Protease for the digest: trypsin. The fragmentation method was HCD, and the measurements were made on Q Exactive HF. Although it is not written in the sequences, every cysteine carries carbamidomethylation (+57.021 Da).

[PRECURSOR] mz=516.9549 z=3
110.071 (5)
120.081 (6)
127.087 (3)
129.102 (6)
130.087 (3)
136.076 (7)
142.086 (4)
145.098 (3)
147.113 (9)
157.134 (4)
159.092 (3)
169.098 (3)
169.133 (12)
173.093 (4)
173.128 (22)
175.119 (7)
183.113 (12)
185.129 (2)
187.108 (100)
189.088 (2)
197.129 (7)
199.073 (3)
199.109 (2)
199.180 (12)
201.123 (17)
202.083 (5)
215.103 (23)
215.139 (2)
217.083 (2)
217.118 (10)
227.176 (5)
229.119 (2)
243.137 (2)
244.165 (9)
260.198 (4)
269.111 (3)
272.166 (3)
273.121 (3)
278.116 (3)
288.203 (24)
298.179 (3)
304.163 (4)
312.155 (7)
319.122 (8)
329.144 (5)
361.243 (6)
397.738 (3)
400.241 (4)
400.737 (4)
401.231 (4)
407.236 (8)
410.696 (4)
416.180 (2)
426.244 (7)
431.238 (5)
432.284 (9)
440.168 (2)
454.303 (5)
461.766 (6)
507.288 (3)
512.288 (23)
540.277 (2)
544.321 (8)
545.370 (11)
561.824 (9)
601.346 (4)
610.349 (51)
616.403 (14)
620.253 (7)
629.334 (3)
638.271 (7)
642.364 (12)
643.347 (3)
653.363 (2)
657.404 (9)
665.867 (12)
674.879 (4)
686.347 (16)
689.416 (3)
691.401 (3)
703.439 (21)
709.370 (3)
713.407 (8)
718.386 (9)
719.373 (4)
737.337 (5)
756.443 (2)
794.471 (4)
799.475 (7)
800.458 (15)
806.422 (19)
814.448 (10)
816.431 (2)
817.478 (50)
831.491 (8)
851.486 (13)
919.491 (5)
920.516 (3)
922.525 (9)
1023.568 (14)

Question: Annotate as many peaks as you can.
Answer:
mz,ion
110.071,imm H
173.128,a2
175.119,y1
183.113,b2-H2O
201.123,b2
312.155,b3-H2O
397.738,y7++
407.236,y12+++
426.244,y8++
431.238,y4
461.766,y9++
512.288,y10++
544.321,y5
561.824,y11++
601.346,y12-H2O++
610.349,y12++
643.347,b13-H2O++
657.404,y6
665.867,y13-H2O++
674.879,y13++
718.386,y14++
794.471,y7
851.486,y8
922.525,y9
1023.568,y10

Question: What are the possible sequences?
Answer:
1. LSEPVTAGHLINAAR (99%)
Likely also present: DVNSAIATIK, 2+, precursor 516.29. Ions: y1 147.113, b2 215.103, y2 260.198, b3 329.144, y3 361.243, b4 416.180, y4 432.284, y5 545.370, y6 616.403, y7 703.439, y8 817.478